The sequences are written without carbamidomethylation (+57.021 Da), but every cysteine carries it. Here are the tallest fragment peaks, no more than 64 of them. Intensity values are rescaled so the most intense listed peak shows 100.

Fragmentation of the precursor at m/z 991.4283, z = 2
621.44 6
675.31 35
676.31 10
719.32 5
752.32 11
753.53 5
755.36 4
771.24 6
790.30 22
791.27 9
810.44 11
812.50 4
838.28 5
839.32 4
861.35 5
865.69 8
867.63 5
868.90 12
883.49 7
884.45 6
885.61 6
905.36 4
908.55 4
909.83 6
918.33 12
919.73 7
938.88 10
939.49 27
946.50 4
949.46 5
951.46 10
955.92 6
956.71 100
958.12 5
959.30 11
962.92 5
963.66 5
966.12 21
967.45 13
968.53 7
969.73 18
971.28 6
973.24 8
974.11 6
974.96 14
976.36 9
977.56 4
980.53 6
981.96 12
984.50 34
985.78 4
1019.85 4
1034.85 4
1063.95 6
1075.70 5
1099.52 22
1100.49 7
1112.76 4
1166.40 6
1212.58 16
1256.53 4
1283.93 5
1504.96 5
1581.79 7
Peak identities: none made
Putative peptide: none found

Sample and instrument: Sample organism: Mus musculus. Recorded for this sample: strain: 4T1; material: extracellular vesicles; treatment: vehicle (cremophor); time: 72 h; medium: EV-depleted medium with 5% FBS. Instrument for these spectra: LTQ Orbitrap Elite. Fragment m/z values are accurate only to about 0.5.